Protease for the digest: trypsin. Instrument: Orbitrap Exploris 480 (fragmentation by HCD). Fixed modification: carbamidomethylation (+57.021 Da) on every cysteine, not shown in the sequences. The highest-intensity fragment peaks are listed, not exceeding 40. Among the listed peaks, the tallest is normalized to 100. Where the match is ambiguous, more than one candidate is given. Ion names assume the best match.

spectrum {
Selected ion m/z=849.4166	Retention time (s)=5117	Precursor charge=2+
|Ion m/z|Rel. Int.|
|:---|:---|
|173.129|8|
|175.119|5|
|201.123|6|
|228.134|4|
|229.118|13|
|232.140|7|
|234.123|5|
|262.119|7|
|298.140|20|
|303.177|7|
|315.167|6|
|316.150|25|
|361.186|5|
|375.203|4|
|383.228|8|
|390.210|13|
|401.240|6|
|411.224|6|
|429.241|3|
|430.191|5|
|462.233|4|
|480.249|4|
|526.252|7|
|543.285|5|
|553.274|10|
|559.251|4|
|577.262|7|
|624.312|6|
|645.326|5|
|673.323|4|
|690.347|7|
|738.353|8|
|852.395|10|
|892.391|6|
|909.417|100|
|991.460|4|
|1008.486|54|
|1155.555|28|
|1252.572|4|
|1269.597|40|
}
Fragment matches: y9 909.417; y10 1008.486; y12 1269.597; y11 1155.555; b3 316.150; b3-H2O 298.140; y4 390.210; b2 229.118; y8 852.395; y5 553.274; y7 738.353; y2 232.140; b5-NH3 526.252; NF internal 262.119; b6 690.347; y3 303.177; SIN internal 315.167; y6 624.312; b4-H2O 411.224; y9-NH3 892.391; a2 201.123; NFV internal 361.186; DSIN internal 430.191; NF-CO internal 234.123; y1 175.119; b6-NH3 673.323; y12-NH3 1252.572; INF internal 375.203; IN internal 228.134; SINF internal 462.233; y10-NH3 991.460
Ranked matches:
- IDSINFVGNNAYSAGR 0.99
Chemical formula: C73H112N22O25
Intensity explained: 90%
Bonds covered: 14 of 15
Measured neutral mass: 1696.819 Da
Order not shown by the fragments: I1-D2